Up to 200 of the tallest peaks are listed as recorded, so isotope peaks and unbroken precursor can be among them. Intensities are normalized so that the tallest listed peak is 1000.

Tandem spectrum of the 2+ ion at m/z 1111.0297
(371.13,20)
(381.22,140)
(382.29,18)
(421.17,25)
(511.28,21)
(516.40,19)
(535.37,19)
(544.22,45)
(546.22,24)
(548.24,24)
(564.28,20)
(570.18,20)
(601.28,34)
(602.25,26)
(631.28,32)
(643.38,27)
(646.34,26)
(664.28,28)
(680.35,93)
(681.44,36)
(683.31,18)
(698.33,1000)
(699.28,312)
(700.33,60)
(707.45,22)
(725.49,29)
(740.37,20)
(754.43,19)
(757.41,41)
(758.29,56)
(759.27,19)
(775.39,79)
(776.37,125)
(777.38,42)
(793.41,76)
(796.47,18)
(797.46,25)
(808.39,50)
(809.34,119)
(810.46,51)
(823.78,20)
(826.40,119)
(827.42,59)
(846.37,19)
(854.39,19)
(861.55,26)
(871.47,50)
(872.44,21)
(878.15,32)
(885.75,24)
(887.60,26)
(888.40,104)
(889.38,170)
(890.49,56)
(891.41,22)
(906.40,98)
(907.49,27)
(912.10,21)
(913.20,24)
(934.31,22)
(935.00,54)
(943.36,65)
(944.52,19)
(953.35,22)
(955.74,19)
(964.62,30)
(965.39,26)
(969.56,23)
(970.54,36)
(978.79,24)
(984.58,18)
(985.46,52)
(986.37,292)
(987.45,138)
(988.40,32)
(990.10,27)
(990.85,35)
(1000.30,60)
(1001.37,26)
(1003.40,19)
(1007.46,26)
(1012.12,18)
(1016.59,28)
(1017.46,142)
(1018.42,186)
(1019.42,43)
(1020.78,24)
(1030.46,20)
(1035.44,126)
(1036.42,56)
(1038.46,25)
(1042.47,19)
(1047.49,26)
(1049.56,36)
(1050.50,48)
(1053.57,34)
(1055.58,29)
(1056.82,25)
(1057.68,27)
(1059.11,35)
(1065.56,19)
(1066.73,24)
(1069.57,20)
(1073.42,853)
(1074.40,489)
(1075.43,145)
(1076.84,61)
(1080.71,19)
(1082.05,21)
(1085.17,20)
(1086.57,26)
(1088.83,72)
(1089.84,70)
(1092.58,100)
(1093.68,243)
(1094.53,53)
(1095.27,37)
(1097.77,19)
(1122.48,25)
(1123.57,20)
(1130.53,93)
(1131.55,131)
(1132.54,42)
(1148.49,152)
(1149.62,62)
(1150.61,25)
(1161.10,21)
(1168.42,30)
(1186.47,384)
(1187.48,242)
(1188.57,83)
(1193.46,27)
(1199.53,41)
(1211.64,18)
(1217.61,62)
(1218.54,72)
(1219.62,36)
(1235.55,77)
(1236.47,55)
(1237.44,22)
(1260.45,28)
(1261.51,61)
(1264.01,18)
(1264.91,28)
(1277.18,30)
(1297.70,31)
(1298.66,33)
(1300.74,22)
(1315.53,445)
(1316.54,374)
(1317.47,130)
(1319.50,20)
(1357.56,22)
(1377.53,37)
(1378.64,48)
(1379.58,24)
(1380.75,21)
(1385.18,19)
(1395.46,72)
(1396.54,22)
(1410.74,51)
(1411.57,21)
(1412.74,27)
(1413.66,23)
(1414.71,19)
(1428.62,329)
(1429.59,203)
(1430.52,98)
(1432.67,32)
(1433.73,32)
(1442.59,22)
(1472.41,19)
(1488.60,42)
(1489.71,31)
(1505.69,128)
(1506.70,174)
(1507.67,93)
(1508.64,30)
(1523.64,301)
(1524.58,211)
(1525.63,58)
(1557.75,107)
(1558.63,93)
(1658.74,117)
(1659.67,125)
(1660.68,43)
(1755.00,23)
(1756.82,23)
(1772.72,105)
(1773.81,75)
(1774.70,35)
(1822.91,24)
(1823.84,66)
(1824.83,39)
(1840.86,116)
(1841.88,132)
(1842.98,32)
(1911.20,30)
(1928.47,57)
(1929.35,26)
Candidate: YTALNTEIELSC[+57.0215]QPGYSFK (confidence 99%)
Chemical formula: C99H149N23O33S | Calculated monoisotopic mass: 2220.0409 Da
Annotation:
698.33 → y6
1073.42 → y9
1074.40 → y9 13C
1315.53 → y11
1186.47 → y10
1316.54 → y11 13C
1428.62 → y12
699.28 → y6 13C
1523.64 → b13
986.37 → y8
1187.48 → y10 13C
1524.58 → b13 13C
1429.59 → y12 13C
1018.42 → b9-NH3
1506.70 → b13-NH3
889.38 → b8-NH3
1148.49 → b10
1017.46 → b9-H2O
381.22 → y3
987.45 → y8 13C
1841.88 → b16 13C
1131.55 → b10-NH3
1505.69 → b13-H2O
1035.44 → b9
776.37 → b7-NH3
826.40 → y7
809.34 → y7-NH3
1658.74 → y14
1840.86 → b16
1557.75 → y13
1772.72 → y15
888.40 → b8-H2O
906.40 → b8
680.35 → y6-H2O
1507.67 → b13-NH3 13C
1130.53 → b10-H2O
1558.63 → y13 13C
775.39 → b7-H2O
1235.55 → b11
793.41 → b7
1773.81 → y15 13C
1218.54 → b11-NH3
1823.84 → b16-NH3
1149.62 → b10 13C
1217.61 → b11-H2O
827.42 → y7 13C
1036.42 → b9 13C
890.49 → b8-NH3 13C
1236.47 → b11 13C
810.46 → y7-NH3 13C
808.39 → y7-H2O
1378.64 → b12-NH3
544.22 → y4
1019.42 → b9-NH3 13C
1132.54 → b10-NH3 13C
777.38 → b7-NH3 13C
1824.83 → b16-NH3 13C
1377.53 → b12-H2O
1219.62 → b11-NH3 13C
681.44 → y6-H2O 13C
601.28 → y5
664.28 → b6
907.49 → b8 13C
1007.46 → a9
646.34 → b6-H2O
421.17 → a4
546.22 → b5-NH3
1379.58 → b12-NH3 13C
382.29 → y3 13C

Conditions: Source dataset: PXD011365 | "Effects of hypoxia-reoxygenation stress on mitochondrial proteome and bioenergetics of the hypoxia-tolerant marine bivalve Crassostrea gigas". Organism: Magallana gigas. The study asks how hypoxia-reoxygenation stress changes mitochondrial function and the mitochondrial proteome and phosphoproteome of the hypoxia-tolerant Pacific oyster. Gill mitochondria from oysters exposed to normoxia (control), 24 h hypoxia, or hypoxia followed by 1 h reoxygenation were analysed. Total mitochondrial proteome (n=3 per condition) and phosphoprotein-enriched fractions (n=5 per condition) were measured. Sample conditions: material: gill mitochondria; extract: phosphoprotein-enriched mitochondrial proteins. For digestion, trypsin was used. Fragment tolerance: 0.5 m/z.